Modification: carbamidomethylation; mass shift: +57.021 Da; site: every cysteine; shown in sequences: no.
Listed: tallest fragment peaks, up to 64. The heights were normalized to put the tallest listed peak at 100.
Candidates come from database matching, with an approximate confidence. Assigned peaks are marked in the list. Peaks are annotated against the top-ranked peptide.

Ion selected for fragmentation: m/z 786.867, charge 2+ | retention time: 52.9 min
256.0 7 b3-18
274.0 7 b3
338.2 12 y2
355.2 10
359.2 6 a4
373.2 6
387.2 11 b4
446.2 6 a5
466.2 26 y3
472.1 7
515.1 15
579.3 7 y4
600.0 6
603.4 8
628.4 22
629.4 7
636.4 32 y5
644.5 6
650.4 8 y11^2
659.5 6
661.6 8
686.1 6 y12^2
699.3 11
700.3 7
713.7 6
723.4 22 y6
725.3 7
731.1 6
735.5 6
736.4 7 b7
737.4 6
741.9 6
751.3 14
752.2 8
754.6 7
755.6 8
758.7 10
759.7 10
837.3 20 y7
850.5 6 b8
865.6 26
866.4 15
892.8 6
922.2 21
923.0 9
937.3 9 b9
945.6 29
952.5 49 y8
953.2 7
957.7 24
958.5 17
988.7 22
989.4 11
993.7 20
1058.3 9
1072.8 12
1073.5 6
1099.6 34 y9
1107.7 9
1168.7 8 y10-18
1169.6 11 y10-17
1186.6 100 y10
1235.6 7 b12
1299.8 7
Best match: N[+0.9840]SAISFDNSGIQYR
ID confidence: 0.98
Modifications: deamidation on N1 | Monoisotopic mass: 1571.7216 Da | Neutral mass: 1571.719 Da | Order taken from the database: N1-S2, Y13-R14

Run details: Species in the dataset: Mus musculus and Rattus norvegicus. Multi-epitope affinity purifications with many antibodies against synaptic proteins, using solubilized mouse brain membranes, were analysed by label-free MS to map trans-synaptic protein networks; IgG and target-knockout APs serve as negative controls. Knockdown of the tetraspanin T178B in cultured neurons tested its role in the Neurexin-T178-PTPR core module. Conditions of this sample: material: brain membrane fraction; treatment: affinity purification with anti-GBRG2; method: Orbitrap Elite, CID top10. For digestion, trypsin was used. Fragment masses are of low resolution, good to about 0.5 m/z.